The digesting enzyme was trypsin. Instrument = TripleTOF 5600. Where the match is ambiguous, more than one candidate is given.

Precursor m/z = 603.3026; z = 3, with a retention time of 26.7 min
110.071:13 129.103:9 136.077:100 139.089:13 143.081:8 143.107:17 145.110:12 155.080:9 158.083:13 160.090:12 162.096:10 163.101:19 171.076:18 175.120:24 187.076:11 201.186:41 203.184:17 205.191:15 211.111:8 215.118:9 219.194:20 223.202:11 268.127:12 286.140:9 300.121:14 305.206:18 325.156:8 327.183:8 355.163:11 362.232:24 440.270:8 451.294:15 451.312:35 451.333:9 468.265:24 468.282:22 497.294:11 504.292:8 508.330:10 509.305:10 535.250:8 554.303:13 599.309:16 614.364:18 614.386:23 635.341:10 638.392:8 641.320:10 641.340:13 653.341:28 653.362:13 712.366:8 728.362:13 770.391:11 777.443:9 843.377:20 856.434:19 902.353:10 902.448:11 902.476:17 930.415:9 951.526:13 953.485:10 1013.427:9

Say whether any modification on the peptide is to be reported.
Yes. Reportable: an iTRAQ 8-plex tag on the N-terminus and an iTRAQ 8-plex tag on K9.

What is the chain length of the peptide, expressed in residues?
Residue count: 9.

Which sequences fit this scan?
(+304.21)-YMEDSTYYK(+304.21)
Reliability: 0.99

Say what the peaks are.
mz,ion
136.077,immonium Y
451.312,y1
468.282,b1
599.309,b2
614.386,y2
728.362,b3
777.443,y3
843.377,b4
930.415,b5

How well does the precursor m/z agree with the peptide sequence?
Theoretical m/z = 603.3059, thus error = -5.5 ppm.

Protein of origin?
Focal adhesion kinase 1 (PTK2, A0ABI7WG58), residues 623 to 631.

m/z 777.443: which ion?
Assignment for m/z 777.443: y3, i.e. the last 3 residues (YYK), charge 1+.